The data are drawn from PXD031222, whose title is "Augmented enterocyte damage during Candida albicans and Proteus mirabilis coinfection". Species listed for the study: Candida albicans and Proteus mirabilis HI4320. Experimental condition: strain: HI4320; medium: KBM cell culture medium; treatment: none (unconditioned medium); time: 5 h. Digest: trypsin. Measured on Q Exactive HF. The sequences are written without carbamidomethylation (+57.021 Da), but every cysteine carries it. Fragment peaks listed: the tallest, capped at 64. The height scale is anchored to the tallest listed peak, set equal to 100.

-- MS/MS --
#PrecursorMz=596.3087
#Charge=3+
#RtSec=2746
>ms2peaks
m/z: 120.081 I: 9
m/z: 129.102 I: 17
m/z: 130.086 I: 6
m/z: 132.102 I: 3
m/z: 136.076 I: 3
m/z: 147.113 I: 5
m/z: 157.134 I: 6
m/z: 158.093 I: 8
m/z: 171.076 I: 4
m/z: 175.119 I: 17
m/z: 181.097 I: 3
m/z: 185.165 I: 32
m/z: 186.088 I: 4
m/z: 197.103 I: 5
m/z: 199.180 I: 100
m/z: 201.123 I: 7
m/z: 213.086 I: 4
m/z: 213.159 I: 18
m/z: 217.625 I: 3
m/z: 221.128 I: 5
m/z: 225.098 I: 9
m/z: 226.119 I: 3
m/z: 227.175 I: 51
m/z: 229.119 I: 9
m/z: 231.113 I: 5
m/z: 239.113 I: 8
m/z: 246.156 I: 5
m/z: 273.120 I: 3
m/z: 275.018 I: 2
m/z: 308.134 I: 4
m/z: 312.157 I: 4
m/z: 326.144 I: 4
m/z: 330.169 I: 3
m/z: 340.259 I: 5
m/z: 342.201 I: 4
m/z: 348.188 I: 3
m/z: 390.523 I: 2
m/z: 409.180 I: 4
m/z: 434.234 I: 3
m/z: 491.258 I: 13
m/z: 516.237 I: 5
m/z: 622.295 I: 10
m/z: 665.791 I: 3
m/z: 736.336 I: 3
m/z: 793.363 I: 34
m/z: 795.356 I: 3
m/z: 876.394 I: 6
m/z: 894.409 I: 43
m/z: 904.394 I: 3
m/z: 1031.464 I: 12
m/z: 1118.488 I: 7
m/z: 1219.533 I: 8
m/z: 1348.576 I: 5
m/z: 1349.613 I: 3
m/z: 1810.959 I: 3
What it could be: {"IILVETSHTGNMGSTAR": 0.99}
Modifications: none
Elemental formula: C74H127N23O26S
Calculated monoisotopic mass: 1785.9043 Da
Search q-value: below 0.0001
From protein: tRNA (cytidine/uridine-2'-O-)-methyltransferase TrmJ (trmJ, B4EZV0)
Position in protein: 7-23
Measured neutral mass: 1785.904 Da
Order not fixed by the main ion series: S14-T15
Identified fragments:
- 158.093: y_1-NH3
- 175.119: y_1
- 185.165: internal-LV-CO
- 197.103: internal-SH-CO
- 199.180: a_2
- 201.123: internal-VE-CO
- 213.159: internal-LV
- 217.625: y_4++
- 225.098: internal-SH
- 227.175: b_2
- 229.119: internal-VE
- 239.113: internal-HT
- 246.156: y_2
- 273.120: internal-TGN
- 308.134: internal-TSH-H2O
- 326.144: internal-TSH
- 340.259: b_3
- 342.201: internal-LVE
- 434.234: y_4
- 491.258: y_5
- 516.237: y_10++
- 622.295: y_6
- 665.791: y_13-H2O++
- 736.336: y_7
- 793.363: y_8
- 876.394: y_9-H2O
- 894.409: y_9
- 1031.464: y_10
- 1118.488: y_11
- 1219.533: y_12
- 1348.576: y_13